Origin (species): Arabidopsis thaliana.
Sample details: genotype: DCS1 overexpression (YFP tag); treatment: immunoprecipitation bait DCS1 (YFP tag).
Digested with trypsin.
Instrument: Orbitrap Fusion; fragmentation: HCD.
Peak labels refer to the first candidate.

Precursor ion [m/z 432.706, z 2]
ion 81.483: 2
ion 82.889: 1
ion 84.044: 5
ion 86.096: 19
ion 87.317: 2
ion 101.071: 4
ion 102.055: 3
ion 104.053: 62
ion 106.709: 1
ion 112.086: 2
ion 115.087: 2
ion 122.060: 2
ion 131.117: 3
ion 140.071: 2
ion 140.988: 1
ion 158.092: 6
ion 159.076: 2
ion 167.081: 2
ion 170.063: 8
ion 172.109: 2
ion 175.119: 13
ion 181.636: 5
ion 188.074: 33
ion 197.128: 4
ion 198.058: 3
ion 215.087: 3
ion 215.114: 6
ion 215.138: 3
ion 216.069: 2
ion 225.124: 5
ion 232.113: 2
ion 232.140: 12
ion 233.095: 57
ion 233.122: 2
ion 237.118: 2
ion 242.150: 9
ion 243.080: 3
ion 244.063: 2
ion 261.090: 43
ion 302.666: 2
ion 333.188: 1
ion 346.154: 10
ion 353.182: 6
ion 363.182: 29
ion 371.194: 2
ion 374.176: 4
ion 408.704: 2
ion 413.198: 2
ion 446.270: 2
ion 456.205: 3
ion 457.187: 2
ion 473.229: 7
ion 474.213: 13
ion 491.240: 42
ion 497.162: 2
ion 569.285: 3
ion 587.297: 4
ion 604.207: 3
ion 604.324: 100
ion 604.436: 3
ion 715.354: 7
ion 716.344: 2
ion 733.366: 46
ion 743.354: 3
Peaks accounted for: 84.044 -> E-H2O immonium | 86.096 -> L/I immonium | 101.071 -> Q immonium | 102.055 -> E immonium | 104.053 -> M immonium | 112.086 -> R-NH3 immonium | 158.092 -> y1-NH3 | 175.119 -> y1 | 215.114 -> y2-NH3 | 232.140 -> y2 | 233.095 -> a2 | 242.150 -> LQ internal | 243.080 -> b2-H2O | 261.090 -> b2 | 302.666 -> y5²⁺ | 346.154 -> y3-NH3 | 353.182 -> ELQ-H2O internal | 363.182 -> y3 | 371.194 -> ELQ internal | 374.176 -> b3 | 473.229 -> y4-H2O | 474.213 -> y4-NH3 | 491.240 -> y4 | 587.297 -> y5-NH3 | 604.324 -> y5 | 715.354 -> y6-H2O | 716.344 -> y6-NH3 | 733.366 -> y6
ID: MELQMGR
P(correct): 99%
Other candidates: nothing close
Mods: none | Intensity explained: 81% | Backbone bonds with an ion: 6 of 6 | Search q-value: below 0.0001